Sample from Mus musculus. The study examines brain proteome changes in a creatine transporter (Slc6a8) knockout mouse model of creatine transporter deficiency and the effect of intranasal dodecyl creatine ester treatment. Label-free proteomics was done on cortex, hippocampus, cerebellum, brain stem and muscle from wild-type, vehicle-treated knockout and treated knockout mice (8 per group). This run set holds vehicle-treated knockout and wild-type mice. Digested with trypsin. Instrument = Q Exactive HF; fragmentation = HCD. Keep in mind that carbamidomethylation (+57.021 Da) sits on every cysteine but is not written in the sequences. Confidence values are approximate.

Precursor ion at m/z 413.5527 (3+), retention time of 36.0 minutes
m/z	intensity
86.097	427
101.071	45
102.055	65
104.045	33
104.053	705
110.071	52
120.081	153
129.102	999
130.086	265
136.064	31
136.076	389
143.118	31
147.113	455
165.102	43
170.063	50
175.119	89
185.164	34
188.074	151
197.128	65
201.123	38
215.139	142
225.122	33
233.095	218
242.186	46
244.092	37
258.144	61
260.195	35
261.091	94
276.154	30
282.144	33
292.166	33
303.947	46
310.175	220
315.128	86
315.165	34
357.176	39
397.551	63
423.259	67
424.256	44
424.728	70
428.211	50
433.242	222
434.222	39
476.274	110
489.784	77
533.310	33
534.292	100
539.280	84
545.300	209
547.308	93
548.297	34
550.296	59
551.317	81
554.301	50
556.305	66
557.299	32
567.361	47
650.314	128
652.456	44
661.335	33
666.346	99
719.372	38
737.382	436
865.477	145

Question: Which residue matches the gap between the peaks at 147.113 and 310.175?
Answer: Gap of 163.062 observed, consistent with residue mass 163.063 for tyrosine (Y).

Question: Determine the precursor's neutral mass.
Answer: 1237.636 Da, from (m/z − 1.00728) × 3.

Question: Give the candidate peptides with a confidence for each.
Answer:
* MELKADQLYK (confidence 0.99)

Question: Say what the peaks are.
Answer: y1 at 147.11, y2 at 310.18, y3 at 423.26, y4 at 551.32, y5 at 666.35, y6 at 737.38, y7 at 865.48, y7++ at 433.24, y8++ at 489.78, y9++ at 554.30, b2 at 261.09, y1-H2O at 129.10, y1-NH3 at 130.09, y2-H2O at 292.17, y4-H2O at 533.31, y4-NH3 at 534.29, y6-H2O at 719.37, y7-NH3++ at 424.73, y9-H2O++ at 545.30, a2 at 233.10, int(LK) at 242.19, int(DQ) at 244.09, int(ADQ) at 315.13, int(KAD) at 315.17, int(DQL) at 357.18, int(ADQL) at 428.21, L/I immonium at 86.10, Q immonium at 101.07, E immonium at 102.06, M immonium at 104.05, Y immonium at 136.08

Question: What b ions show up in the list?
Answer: b2.